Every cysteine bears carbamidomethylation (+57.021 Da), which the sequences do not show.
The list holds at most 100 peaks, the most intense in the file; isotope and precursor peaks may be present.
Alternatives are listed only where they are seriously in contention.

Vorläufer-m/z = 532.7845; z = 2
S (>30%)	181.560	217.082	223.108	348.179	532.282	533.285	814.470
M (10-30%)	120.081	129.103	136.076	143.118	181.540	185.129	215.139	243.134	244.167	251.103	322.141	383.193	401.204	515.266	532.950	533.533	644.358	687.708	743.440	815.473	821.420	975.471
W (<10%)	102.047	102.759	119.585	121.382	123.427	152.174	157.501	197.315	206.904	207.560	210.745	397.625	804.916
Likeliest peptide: SYAVSEAIPK
Match probability: 80%
Next best: nothing close
Observed mass: 1063.554 Da
Annotated peaks:
a2	223.11
y8	814.47
b2	251.10
internal SEAI	401.20
y1-H2O	129.10
y2	244.17
b3	322.14
imm. Y	136.08
y6	644.36
y7	743.44
y8 iso1	815.47

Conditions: The sample comes from Mus musculus. Conditions of this sample: strain: immortalized bone-marrow-derived macrophages (iBMDM); material: cells; genotype: AOAH knockout; treatment: Pam3CSK4 priming then transfected Kdo2-lipid A (double stimulation); time: 6 h priming then 24 h transfection. The proteins underwent trypsin digestion. Spectra were recorded on LTQ Orbitrap Elite using HCD fragmentation.